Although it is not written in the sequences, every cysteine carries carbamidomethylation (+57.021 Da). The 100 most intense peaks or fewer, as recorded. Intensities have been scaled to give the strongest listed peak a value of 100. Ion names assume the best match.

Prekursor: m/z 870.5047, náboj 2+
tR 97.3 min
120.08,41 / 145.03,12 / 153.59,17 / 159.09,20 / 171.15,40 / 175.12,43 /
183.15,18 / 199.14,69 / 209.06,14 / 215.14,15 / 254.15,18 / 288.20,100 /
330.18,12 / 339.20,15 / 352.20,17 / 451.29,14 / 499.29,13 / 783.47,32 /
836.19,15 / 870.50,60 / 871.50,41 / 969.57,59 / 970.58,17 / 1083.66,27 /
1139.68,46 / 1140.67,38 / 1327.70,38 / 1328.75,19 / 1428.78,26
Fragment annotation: 171.15 a2, 175.12 y1, 199.14 b2, 215.14 internal-IT, 288.20 y2, 499.29 y4-NH3, 783.47 y7, 870.50 p 2+, 969.57 y9, 970.58 y9 13C, 1139.68 y11, 1428.78 y14
Peptide: VVITGMGIVSPLGLDLR (confidence 0.90)
PTMs: none
Elemental formula: C78H138N20O22S
Calculated mass: 1739.0015 Da
Precursor error: -3.8 ppm
Bond coverage: 7 of 16
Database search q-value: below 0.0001
Protein: 3-oxoacyl-[acyl-carrier-protein] synthase 2 (fabF, A0A0K2G7X6)
Position in protein: 7-23
Organism: Nitrospira moscoviensis

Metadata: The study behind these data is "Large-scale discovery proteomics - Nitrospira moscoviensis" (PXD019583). The sample was taken from Nitrospira moscoviensis. The sample: run type: fraction series; strain: M-1; genome: NZ_CP011801.1; material: cells; medium: NOB mineral salts medium with nitrite; setting: membrane bioreactor, steady state; extract: soluble protein fraction, high pH reversed-phase fractionated; fraction: high pH fraction 8. The sample was digested using trypsin. Spectra were acquired on Q Exactive.